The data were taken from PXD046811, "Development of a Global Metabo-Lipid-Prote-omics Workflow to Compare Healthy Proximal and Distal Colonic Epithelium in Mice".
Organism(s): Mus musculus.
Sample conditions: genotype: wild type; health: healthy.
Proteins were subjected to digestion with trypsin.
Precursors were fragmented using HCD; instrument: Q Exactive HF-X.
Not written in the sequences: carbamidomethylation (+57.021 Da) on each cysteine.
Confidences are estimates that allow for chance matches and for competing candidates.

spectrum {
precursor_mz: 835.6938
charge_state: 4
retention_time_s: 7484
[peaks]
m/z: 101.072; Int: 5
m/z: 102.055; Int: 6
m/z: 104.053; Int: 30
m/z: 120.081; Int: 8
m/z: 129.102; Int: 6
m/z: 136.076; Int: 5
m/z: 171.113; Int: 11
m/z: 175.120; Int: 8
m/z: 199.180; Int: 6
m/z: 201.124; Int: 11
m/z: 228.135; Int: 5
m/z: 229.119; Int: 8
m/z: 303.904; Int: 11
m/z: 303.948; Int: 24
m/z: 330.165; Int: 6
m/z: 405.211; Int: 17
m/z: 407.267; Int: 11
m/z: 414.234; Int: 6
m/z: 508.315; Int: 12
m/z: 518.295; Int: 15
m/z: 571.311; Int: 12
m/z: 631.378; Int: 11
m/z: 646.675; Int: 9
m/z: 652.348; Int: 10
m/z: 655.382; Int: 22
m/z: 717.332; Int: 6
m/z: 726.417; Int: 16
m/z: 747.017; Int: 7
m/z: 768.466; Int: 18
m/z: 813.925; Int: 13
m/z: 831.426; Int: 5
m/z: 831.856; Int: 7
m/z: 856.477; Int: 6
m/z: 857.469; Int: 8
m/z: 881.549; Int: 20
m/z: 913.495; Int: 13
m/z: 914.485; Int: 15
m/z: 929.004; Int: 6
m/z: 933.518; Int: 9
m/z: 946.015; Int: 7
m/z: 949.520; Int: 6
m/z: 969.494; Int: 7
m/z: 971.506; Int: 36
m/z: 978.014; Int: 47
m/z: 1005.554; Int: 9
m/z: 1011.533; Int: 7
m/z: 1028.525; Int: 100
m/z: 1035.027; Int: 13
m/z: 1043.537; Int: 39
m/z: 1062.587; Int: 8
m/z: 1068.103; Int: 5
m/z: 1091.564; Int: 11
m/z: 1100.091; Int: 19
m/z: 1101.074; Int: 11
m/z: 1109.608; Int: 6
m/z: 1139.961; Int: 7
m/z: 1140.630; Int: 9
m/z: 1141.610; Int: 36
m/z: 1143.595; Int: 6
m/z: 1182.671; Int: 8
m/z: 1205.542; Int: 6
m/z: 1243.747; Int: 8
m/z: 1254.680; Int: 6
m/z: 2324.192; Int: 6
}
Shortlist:
1. VADKIQLINNM[+15.9949]LDKVNEMIIGGGMAFTFLK (99%)
Molecular formula: C149H247N37O43S3; Monoisotopic mass: 3338.7441 Da; Intensity explained: 68%; Bonds covered: 17 of 29; Species: Mus musculus
Peak assignments: y10+ = 1028.525 | b17++ = 978.014 | b18++ = 1043.537 | y9+ = 971.506 | y11+ = 1141.610 | imm(M) = 104.053 | b6+ = 655.382 | b8+ = 881.549 | b19++ = 1100.091 | b7+ = 768.466 | y6+ = 726.417 | y8+ = 914.485 | b18-NH3++ = 1035.027 | b16++ = 913.495 | y4+ = 508.315 | y11++ = 571.311 | internal LD-CO = 201.124 | y3+ = 407.267 | b19-NH3++ = 1091.564 | b2+ = 171.113 | b17+++ = 652.348 | y7+ = 857.469 | imm(F) = 120.081 | internal LD = 229.119 | b17-NH3++ = 969.494 | y12+ = 1254.680 | b15++ = 856.477 | y1-H2O+ = 129.102 | imm(E) = 102.055 | b4+ = 414.234 | p-NH3++++ = 831.426 | internal IN = 228.135 | imm(Q) = 101.072